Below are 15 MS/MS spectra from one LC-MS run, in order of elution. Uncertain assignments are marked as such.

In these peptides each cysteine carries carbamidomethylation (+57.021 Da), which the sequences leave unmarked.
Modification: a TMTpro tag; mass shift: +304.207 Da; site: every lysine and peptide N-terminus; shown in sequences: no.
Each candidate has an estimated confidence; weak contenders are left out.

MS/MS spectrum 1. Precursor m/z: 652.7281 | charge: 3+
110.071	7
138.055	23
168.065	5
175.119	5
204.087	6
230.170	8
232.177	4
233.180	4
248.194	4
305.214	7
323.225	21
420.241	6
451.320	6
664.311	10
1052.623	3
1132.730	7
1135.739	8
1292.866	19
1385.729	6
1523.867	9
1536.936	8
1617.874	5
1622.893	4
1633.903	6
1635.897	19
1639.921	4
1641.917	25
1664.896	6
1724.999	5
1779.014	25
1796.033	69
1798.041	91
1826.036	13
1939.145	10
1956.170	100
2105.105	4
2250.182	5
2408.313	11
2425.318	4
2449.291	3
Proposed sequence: DEDGKPVRK, 90%
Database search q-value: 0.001 | Measured neutral mass: 1955.162 Da
What each peak is:
110.071	7	?
138.055	23	?
168.065	5	?
175.119	5	?
204.087	6	?
230.170	8	?
232.177	4	?
233.180	4	?
248.194	4	?
305.214	7	whole tag
323.225	21	?
420.241	6	b1+
451.320	6	y1+
664.311	10	b3+
1052.623	3	?
1132.730	7	?
1135.739	8	?
1292.866	19	y6+
1385.729	6	?
1523.867	9	?
1536.936	8	y8+
1617.874	5	?
1622.893	4	?
1633.903	6	?
1635.897	19	?
1639.921	4	?
1641.917	25	?
1664.896	6	?
1724.999	5	?
1779.014	25	?
1796.033	69	?
1798.041	91	?
1826.036	13	?
1939.145	10	?
1956.170	100	parent+
2105.105	4	?
2250.182	5	?
2408.313	11	?
2425.318	4	?
2449.291	3	?

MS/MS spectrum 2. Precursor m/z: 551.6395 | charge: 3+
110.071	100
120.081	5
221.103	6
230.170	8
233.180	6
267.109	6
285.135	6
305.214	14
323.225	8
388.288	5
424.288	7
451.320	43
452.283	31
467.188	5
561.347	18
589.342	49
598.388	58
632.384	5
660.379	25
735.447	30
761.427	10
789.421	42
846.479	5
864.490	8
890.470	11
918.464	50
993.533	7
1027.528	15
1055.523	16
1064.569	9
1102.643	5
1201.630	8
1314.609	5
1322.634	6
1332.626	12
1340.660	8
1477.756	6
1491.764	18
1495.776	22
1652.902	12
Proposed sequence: FHAEEHFK, 99%
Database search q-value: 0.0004 | Measured neutral mass: 1651.897 Da
What each peak is:
110.071	100	imm(H)
120.081	5	imm(F)
221.103	6	?
230.170	8	?
233.180	6	?
267.109	6	int(EH)
285.135	6	int(HF)
305.214	14	whole tag
323.225	8	?
388.288	5	?
424.288	7	a1+
451.320	43	y1+
452.283	31	b1+
467.188	5	int(HAEE)
561.347	18	a2+
589.342	49	b2+
598.388	58	y2+
632.384	5	a3+
660.379	25	b3+
735.447	30	y3+
761.427	10	a4+
789.421	42	b4+
846.479	5	y4-H2O+
864.490	8	y4+
890.470	11	a5+
918.464	50	b5+
993.533	7	y5+
1027.528	15	a6+
1055.523	16	b6+
1064.569	9	y6+
1102.643	5	?
1201.630	8	y7+
1314.609	5	?
1322.634	6	?
1332.626	12	?
1340.660	8	?
1477.756	6	?
1491.764	18	?
1495.776	22	?
1652.902	12	parent+

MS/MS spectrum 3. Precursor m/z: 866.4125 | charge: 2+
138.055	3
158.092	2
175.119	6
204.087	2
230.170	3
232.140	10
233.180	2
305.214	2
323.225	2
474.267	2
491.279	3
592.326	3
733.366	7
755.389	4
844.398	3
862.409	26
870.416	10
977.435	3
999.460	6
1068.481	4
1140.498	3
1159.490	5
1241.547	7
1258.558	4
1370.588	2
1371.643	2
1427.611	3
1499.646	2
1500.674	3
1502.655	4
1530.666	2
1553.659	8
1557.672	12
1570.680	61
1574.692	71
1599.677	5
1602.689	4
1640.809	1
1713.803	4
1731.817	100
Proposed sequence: GETYDECVLEGR, 99%
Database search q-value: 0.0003 | Source protein: Cation-independent mannose-6-phosphate receptor (Igf2r, G3V824) | Measured neutral mass: 1730.810 Da
What each peak is:
138.055	3	?
158.092	2	y1-NH3+
175.119	6	y1+
204.087	2	?
230.170	3	?
232.140	10	y2+
233.180	2	?
305.214	2	whole tag
323.225	2	?
474.267	2	y4+
491.279	3	b2+
592.326	3	b3+
733.366	7	y6+
755.389	4	b4+
844.398	3	y7-H2O+
862.409	26	y7+
870.416	10	b5+
977.435	3	y8+
999.460	6	b6+
1068.481	4	?
1140.498	3	y9+
1159.490	5	b7+
1241.547	7	y10+
1258.558	4	b8+
1370.588	2	y11+
1371.643	2	b9+
1427.611	3	?
1499.646	2	?
1500.674	3	b10+
1502.655	4	?
1530.666	2	?
1553.659	8	?
1557.672	12	?
1570.680	61	?
1574.692	71	?
1599.677	5	?
1602.689	4	?
1640.809	1	?
1713.803	4	?
1731.817	100	parent+

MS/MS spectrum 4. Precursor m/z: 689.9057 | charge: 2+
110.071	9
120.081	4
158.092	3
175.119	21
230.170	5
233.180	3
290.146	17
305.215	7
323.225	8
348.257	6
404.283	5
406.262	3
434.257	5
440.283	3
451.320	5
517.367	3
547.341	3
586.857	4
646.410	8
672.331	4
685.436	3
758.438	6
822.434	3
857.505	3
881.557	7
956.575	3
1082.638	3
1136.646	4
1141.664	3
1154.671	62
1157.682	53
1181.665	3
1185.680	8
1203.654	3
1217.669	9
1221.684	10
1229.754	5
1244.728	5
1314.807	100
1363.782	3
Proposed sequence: ELM[Oxidation]QVVLAR, 90%
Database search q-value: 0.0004 | Measured neutral mass: 1377.797 Da
What each peak is:
110.071	9	?
120.081	4	?
158.092	3	y1-NH3+
175.119	21	y1+
230.170	5	?
233.180	3	?
290.146	17	?
305.215	7	whole tag
323.225	8	?
348.257	6	?
404.283	5	?
406.262	3	a1+
434.257	5	b1+
440.283	3	?
451.320	5	?
517.367	3	?
547.341	3	b2+
586.857	4	?
646.410	8	?
672.331	4	?
685.436	3	y6+
758.438	6	b4-CH4SO+
822.434	3	b4+
857.505	3	b5-CH4SO+
881.557	7	y8-CH4SO+
956.575	3	b6-CH4SO+
1082.638	3	?
1136.646	4	?
1141.664	3	?
1154.671	62	?
1157.682	53	?
1181.665	3	?
1185.680	8	?
1203.654	3	?
1217.669	9	?
1221.684	10	?
1229.754	5	?
1244.728	5	?
1314.807	100	?
1363.782	3	?

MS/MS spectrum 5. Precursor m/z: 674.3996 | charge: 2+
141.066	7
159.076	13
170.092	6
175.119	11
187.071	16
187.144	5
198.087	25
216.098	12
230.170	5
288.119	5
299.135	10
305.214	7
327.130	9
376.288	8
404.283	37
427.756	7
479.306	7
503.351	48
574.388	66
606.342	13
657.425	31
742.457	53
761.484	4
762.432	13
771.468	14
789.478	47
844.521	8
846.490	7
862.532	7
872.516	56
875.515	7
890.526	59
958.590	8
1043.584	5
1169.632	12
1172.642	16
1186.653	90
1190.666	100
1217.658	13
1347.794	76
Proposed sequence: SVDVGLQGLR, 90%
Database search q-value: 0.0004 | Source protein: SEC14 domain and spectrin repeat-containing protein 1 (Sestd1, B5DFL9) | Measured neutral mass: 1346.785 Da
What each peak is:
141.066	7	?
159.076	13	?
170.092	6	?
175.119	11	y1+
187.071	16	?
187.144	5	?
198.087	25	?
216.098	12	?
230.170	5	?
288.119	5	?
299.135	10	?
305.214	7	whole tag
327.130	9	?
376.288	8	?
404.283	37	?
427.756	7	?
479.306	7	?
503.351	48	?
574.388	66	?
606.342	13	b3+
657.425	31	?
742.457	53	y7+
761.484	4	?
762.432	13	b5+
771.468	14	?
789.478	47	?
844.521	8	?
846.490	7	?
862.532	7	?
872.516	56	?
875.515	7	b6+
890.526	59	?
958.590	8	?
1043.584	5	?
1169.632	12	?
1172.642	16	?
1186.653	90	?
1190.666	100	?
1217.658	13	?
1347.794	76	parent+

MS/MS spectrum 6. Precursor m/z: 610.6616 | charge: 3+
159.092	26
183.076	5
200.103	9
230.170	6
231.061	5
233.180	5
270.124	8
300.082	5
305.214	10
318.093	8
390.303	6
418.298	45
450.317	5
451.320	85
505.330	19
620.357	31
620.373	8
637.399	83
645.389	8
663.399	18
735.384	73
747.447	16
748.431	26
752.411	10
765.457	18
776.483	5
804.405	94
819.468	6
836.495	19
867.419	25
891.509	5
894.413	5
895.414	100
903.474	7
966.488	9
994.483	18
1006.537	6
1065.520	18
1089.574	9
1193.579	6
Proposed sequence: ISDDCVAQWK, 99%
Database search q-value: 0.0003 | Source protein: Tyrosine--tRNA ligase, cytoplasmic (Yars1, Q4KM49) | Measured neutral mass: 1828.963 Da
What each peak is:
159.092	26	imm(W)
183.076	5	?
200.103	9	int(AQ)
230.170	6	?
231.061	5	int(DD)
233.180	5	?
270.124	8	?
300.082	5	int(SDD-H2O)
305.214	10	whole tag
318.093	8	int(SDD)
390.303	6	a1+
418.298	45	b1+
450.317	5	?
451.320	85	y1+
505.330	19	b2+
620.357	31	b3+
620.373	8	y2-NH3+
637.399	83	y2+
645.389	8	?
663.399	18	?
735.384	73	b4+
747.447	16	y3-H2O+
748.431	26	y3-NH3+
752.411	10	?
765.457	18	y3+
776.483	5	?
804.405	94	?
819.468	6	y4-NH3+
836.495	19	y4+
867.419	25	a5+
891.509	5	?
894.413	5	?
895.414	100	b5+
903.474	7	?
966.488	9	a6+
994.483	18	b6+
1006.537	6	?
1065.520	18	b7+
1089.574	9	?
1193.579	6	b8+

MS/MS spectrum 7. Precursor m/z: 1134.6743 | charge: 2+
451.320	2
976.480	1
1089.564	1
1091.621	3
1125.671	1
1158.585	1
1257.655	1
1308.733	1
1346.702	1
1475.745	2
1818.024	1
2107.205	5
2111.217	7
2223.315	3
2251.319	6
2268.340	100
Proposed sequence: VSVTIRPGMTLLMNK, 60%
Measured neutral mass: 2267.334 Da
What each peak is:
451.320	2	y1+
976.480	1	?
1089.564	1	?
1091.621	3	?
1125.671	1	parent-H2O++
1158.585	1	?
1257.655	1	?
1308.733	1	y9+
1346.702	1	?
1475.745	2	?
1818.024	1	b14+
2107.205	5	?
2111.217	7	?
2223.315	3	?
2251.319	6	?
2268.340	100	parent+

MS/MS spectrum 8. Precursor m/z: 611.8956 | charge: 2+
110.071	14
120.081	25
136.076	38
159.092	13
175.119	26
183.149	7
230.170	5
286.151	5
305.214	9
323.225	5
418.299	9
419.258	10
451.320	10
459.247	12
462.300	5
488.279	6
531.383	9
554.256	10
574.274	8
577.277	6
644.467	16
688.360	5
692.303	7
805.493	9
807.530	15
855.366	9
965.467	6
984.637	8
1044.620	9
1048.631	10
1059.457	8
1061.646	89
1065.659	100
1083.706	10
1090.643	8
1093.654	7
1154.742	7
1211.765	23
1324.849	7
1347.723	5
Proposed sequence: ILLYIQR, 80% / LILYIQR, 10% / IIIYLQR, 10%
Mass alone cannot separate the I and L versions.
Measured neutral mass: 1221.777 Da
What each peak is (top candidate):
110.071	14	?
120.081	25	?
136.076	38	imm(Y)
159.092	13	?
175.119	26	y1+
183.149	7	?
230.170	5	?
286.151	5	y2-NH3+
305.214	9	whole tag
323.225	5	?
418.299	9	b1+
419.258	10	?
451.320	10	?
459.247	12	?
462.300	5	?
488.279	6	?
531.383	9	b2+
554.256	10	?
574.274	8	?
577.277	6	?
644.467	16	b3+
688.360	5	?
692.303	7	?
805.493	9	y6+
807.530	15	b4+
855.366	9	?
965.467	6	?
984.637	8	?
1044.620	9	?
1048.631	10	?
1059.457	8	?
1061.646	89	?
1065.659	100	?
1083.706	10	?
1090.643	8	?
1093.654	7	?
1154.742	7	?
1211.765	23	?
1324.849	7	?
1347.723	5	?

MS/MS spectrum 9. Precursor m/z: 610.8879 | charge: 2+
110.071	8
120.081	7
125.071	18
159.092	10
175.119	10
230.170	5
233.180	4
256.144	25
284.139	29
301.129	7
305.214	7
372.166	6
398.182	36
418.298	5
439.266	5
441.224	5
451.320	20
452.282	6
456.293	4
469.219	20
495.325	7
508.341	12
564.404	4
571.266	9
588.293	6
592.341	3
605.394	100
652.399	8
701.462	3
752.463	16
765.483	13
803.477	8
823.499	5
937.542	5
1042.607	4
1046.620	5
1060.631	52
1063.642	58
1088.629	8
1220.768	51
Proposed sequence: ISFLPLAR, 90%
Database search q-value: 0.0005 | Source protein: Kinase suppressor of ras 1 (Ksr1, A0A8I6AAT0) | Measured neutral mass: 1219.761 Da
What each peak is:
110.071	8	?
120.081	7	imm(F)
125.071	18	?
159.092	10	?
175.119	10	y1+
230.170	5	?
233.180	4	?
256.144	25	?
284.139	29	?
301.129	7	?
305.214	7	whole tag
372.166	6	?
398.182	36	?
418.298	5	b1+
439.266	5	y4-NH3+
441.224	5	?
451.320	20	?
452.282	6	?
456.293	4	y4+
469.219	20	?
495.325	7	?
508.341	12	?
564.404	4	?
571.266	9	?
588.293	6	?
592.341	3	?
605.394	100	?
652.399	8	b3+
701.462	3	?
752.463	16	?
765.483	13	b4+
803.477	8	y7+
823.499	5	?
937.542	5	?
1042.607	4	?
1046.620	5	?
1060.631	52	?
1063.642	58	?
1088.629	8	?
1220.768	51	parent+

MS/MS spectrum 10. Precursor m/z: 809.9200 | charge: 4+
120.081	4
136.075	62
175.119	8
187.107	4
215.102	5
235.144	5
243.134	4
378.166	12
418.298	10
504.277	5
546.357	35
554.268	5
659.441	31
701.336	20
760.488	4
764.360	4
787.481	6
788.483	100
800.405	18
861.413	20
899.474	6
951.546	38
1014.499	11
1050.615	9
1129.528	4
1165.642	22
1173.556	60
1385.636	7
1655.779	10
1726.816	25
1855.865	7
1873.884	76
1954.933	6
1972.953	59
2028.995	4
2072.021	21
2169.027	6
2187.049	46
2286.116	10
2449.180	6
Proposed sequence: LQLEYVDVVFANRPDPNTPMEETVR, 99%
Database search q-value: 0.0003 | Source protein: Voltage-gated potassium channel subunit beta-2 (Kcnab2, P62483) | Measured neutral mass: 3235.651 Da
What each peak is:
120.081	4	imm(F)
136.075	62	imm(Y)
175.119	8	y1+
187.107	4	int(VD-CO)
215.102	5	int(VD)
235.144	5	?
243.134	4	int(LE)
378.166	12	int(YVD)
418.298	10	b1+
504.277	5	y4+
546.357	35	b2+
554.268	5	?
659.441	31	b3+
701.336	20	?
760.488	4	a4+
764.360	4	y6+
787.481	6	?
788.483	100	b4+
800.405	18	?
861.413	20	y7+
899.474	6	?
951.546	38	b5+
1014.499	11	?
1050.615	9	b6+
1129.528	4	?
1165.642	22	b7+
1173.556	60	y10+
1385.636	7	y12+
1655.779	10	y14+
1726.816	25	y15+
1855.865	7	y16-H2O+
1873.884	76	y16+
1954.933	6	y17-H2O+
1972.953	59	y17+
2028.995	4	?
2072.021	21	y18+
2169.027	6	y19-H2O+
2187.049	46	y19+
2286.116	10	y20+
2449.180	6	y21+

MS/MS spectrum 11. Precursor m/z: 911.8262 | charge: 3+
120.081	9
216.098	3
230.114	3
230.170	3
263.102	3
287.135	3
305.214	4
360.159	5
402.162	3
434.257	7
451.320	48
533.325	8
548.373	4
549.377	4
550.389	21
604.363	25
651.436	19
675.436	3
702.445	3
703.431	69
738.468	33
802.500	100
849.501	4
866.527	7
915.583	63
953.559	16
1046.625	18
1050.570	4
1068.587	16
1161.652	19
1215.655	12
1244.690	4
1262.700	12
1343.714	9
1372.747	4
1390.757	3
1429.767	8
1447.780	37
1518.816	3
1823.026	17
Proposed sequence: EVAVVLMDTQGAFDSQSTVK, 99%
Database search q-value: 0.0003 | Measured neutral mass: 2732.457 Da
What each peak is:
120.081	9	imm(F)
216.098	3	int(SQ)
230.114	3	int(TQ)
230.170	3	?
263.102	3	int(FD)
287.135	3	int(TQG)
305.214	4	whole tag
360.159	5	int(LMD)
402.162	3	int(DTQG)
434.257	7	b1+
451.320	48	y1+
533.325	8	b2+
548.373	4	?
549.377	4	?
550.389	21	y2+
604.363	25	b3+
651.436	19	y3+
675.436	3	a4+
702.445	3	?
703.431	69	b4+
738.468	33	y4+
802.500	100	b5+
849.501	4	y5-NH3+
866.527	7	y5+
915.583	63	b6+
953.559	16	y6+
1046.625	18	b7+
1050.570	4	y7-H2O+
1068.587	16	y7+
1161.652	19	b8+
1215.655	12	y8+
1244.690	4	b9-H2O+
1262.700	12	b9+
1343.714	9	y10+
1372.747	4	b10-H2O+
1390.757	3	b10+
1429.767	8	b11-H2O+
1447.780	37	b11+
1518.816	3	b12+
1823.026	17	?

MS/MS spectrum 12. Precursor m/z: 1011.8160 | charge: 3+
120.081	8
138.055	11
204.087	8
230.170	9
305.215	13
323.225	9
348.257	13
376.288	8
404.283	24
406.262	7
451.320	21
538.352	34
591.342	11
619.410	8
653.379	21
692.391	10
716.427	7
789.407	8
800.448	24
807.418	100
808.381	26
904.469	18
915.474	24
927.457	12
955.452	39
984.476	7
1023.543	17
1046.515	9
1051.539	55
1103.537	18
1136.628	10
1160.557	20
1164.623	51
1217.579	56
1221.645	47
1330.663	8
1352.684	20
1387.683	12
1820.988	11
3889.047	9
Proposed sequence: TGQTDPFLGMM[Oxidation]M[Oxidation]GLGGGMDFDSK, 95%
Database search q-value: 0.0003 | Source protein: NAD-dependent protein deacetylase sirtuin-2 (Sirt2, Q5RJQ4) | Measured neutral mass: 3032.426 Da
What each peak is:
120.081	8	imm(F)
138.055	11	?
204.087	8	?
230.170	9	?
305.215	13	whole tag
323.225	9	?
348.257	13	?
376.288	8	?
404.283	24	?
406.262	7	b1+
451.320	21	y1+
538.352	34	y2+
591.342	11	b3+
619.410	8	?
653.379	21	y3+
692.391	10	b4+
716.427	7	?
789.407	8	b5-H2O+
800.448	24	y4+
807.418	100	b5+
808.381	26	?
904.469	18	b6+
915.474	24	y5+
927.457	12	?
955.452	39	?
984.476	7	?
1023.543	17	a7+
1046.515	9	y6+
1051.539	55	b7+
1103.537	18	y7+
1136.628	10	a8+
1160.557	20	y8+
1164.623	51	b8+
1217.579	56	y9+
1221.645	47	b9+
1330.663	8	y10+
1352.684	20	b10+
1387.683	12	y11+
1820.988	11	?
3889.047	9	?

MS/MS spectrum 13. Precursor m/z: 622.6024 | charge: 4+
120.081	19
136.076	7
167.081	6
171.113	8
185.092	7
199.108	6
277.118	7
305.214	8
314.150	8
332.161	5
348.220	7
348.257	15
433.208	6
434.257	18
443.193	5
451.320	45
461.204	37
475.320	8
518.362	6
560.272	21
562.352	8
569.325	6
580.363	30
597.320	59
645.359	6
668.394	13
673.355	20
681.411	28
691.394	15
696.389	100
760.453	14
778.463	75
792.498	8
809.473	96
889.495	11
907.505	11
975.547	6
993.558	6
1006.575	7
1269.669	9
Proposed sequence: EYVLPSFEVLVEPTEK, 99%
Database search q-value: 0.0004 | Source protein: Complement C3 (C3, P01026) | Measured neutral mass: 2486.380 Da
What each peak is:
120.081	19	imm(F)
136.076	7	imm(Y)
167.081	6	int(PS-H2O)
171.113	8	int(PT-CO)
185.092	7	int(PS)
199.108	6	int(PT)
277.118	7	int(FE)
305.214	8	whole tag
314.150	8	int(PSF-H2O)
332.161	5	int(PSF)
348.220	7	?
348.257	15	?
433.208	6	?
434.257	18	b1+
443.193	5	?
451.320	45	y1+
461.204	37	int(PSFE)
475.320	8	?
518.362	6	?
560.272	21	int(PSFEV)
562.352	8	y2-H2O+
569.325	6	a2+
580.363	30	y2+
597.320	59	b2+
645.359	6	?
668.394	13	a3+
673.355	20	int(PSFEVL)
681.411	28	y3+
691.394	15	?
696.389	100	b3+
760.453	14	y4-H2O+
778.463	75	y4+
792.498	8	?
809.473	96	b4+
889.495	11	y5-H2O+
907.505	11	y5+
975.547	6	b6-H2O+
993.558	6	b6+
1006.575	7	y6+
1269.669	9	b8+

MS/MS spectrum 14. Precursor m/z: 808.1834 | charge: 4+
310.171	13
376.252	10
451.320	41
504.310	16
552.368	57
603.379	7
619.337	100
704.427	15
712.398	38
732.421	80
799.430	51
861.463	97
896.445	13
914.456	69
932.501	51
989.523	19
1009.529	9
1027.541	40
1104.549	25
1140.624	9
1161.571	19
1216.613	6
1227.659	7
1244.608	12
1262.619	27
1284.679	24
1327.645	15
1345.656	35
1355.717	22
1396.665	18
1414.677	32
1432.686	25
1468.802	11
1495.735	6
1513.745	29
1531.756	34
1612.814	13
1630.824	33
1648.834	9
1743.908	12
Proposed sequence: AQDIEAGDGTTSVVIIAGSLLDSCTK, 99%
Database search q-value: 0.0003 | Source protein: T-complex protein 1 subunit delta (Cct4, Q7TPB1) | Measured neutral mass: 3228.704 Da
What each peak is:
310.171	13	?
376.252	10	b1+
451.320	41	y1+
504.310	16	b2+
552.368	57	y2+
603.379	7	?
619.337	100	b3+
704.427	15	a4+
712.398	38	y3+
732.421	80	b4+
799.430	51	y4+
861.463	97	b5+
896.445	13	y5-H2O+
914.456	69	y5+
932.501	51	b6+
989.523	19	b7+
1009.529	9	y6-H2O+
1027.541	40	y6+
1104.549	25	b8+
1140.624	9	y7+
1161.571	19	b9+
1216.613	6	?
1227.659	7	y8+
1244.608	12	b10-H2O+
1262.619	27	b10+
1284.679	24	y9+
1327.645	15	?
1345.656	35	b11-H2O+
1355.717	22	y10+
1396.665	18	?
1414.677	32	?
1432.686	25	b12-H2O+
1468.802	11	y11+
1495.735	6	?
1513.745	29	?
1531.756	34	b13-H2O+
1612.814	13	?
1630.824	33	b14-H2O+
1648.834	9	b14+
1743.908	12	b15-H2O+

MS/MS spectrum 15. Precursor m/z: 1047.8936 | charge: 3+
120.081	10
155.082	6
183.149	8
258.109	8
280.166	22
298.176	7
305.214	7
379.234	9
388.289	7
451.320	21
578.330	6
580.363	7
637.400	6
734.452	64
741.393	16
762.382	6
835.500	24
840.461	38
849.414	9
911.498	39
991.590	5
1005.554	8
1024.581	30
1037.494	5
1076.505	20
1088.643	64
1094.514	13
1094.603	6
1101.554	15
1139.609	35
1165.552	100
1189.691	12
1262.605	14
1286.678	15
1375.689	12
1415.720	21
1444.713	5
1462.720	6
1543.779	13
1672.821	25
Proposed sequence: M[Oxidation]FYSSTGAPISVMFLTPGVTPWK, 99%
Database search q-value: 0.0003 | Source protein: Acid sphingomyelinase-like phosphodiesterase (Smpdl3b, Q4V7D9) | Measured neutral mass: 3140.659 Da
What each peak is:
120.081	10	imm(F)
155.082	6	int(PG)
183.149	8	?
258.109	8	?
280.166	22	int(PIS-H2O)
298.176	7	int(PIS)
305.214	7	whole tag
379.234	9	?
388.289	7	?
451.320	21	y1+
578.330	6	?
580.363	7	?
637.400	6	y2+
734.452	64	y3+
741.393	16	?
762.382	6	b3+
835.500	24	y4+
840.461	38	?
849.414	9	b4+
911.498	39	?
991.590	5	y6+
1005.554	8	?
1024.581	30	y16++
1037.494	5	b6+
1076.505	20	b7-H2O+
1088.643	64	y7+
1094.514	13	b7+
1094.603	6	y18-H2O++
1101.554	15	b8-CH4SO+
1139.609	35	?
1165.552	100	b8+
1189.691	12	y8+
1262.605	14	b9+
1286.678	15	?
1375.689	12	b10+
1415.720	21	?
1444.713	5	b11-H2O+
1462.720	6	b11+
1543.779	13	b12-H2O+
1672.821	25	?

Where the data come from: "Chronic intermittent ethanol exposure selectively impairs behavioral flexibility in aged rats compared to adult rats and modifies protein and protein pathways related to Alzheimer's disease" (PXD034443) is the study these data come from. Sample species: Rattus norvegicus. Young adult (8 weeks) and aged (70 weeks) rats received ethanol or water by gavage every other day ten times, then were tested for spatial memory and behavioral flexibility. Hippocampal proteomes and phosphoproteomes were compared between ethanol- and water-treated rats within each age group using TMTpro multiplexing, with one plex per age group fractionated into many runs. Experimental condition: material: hippocampus; time: aged (70 weeks old at start); tmt mix: ethanol gavage and water gavage rats; fraction: 2. Protease used: trypsin. Acquired on Q Exactive HF.